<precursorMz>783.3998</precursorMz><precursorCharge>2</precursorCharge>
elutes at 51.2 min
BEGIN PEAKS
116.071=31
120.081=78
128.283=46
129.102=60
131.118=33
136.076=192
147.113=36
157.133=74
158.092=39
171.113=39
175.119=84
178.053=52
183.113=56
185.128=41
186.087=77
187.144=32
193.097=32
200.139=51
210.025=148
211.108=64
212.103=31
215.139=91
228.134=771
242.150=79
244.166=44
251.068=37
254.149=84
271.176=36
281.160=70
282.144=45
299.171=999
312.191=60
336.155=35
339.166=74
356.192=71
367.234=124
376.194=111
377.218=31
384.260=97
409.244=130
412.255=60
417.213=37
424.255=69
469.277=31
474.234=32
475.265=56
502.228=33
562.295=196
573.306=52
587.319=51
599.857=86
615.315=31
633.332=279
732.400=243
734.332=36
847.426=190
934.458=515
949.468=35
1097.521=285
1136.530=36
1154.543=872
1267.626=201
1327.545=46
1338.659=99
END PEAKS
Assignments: 175.119 y1 | 376.194 y3 | 475.265 y4 | 562.295 y5 | 633.332 y6 | 732.400 y7 | 847.426 y8 | 934.458 y9 | 1097.521 y10 | 1154.543 y11 | 1267.626 y12 | 1338.659 y13 | 228.134 b2 | 299.171 b3 | 412.255 b4 | 469.277 b5 | 158.092 y1-NH3 | 1136.530 y11-H2O | 211.108 b2-NH3 | 281.160 b3-H2O | 282.144 b3-NH3 | 615.315 b6-NH3 | 200.139 a2 | 271.176 a3 | 384.260 a4 | 157.133 AL-CO internal | 171.113 LG internal | 185.128 AL internal | 186.087 NA internal | 242.150 ALG internal | 356.192 NALG internal | 136.076 imm. Y
Plausible peptides:
- LNALGYSDVASVNSR (prob. 99%)
Formula: C66H108N20O24; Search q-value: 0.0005; Protein: Alpha-actinin (PLOB_00047588, A0ABN8PTB9); Position in protein: 458-472; Organism: Porites lobata; Neutral mass: 1564.785 Da; Order taken from the database: L1-N2, N13-S14

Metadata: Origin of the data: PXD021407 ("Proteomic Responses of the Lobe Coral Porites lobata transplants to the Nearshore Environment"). The specimen is from Porites lobata. The sample: material: coral fragment; extract: host S9 post-mitochondrial protein fraction, tryptic digest. Cleavage enzyme: trypsin. Fragmentation was carried out by HCD, with Q Exactive as the instrument.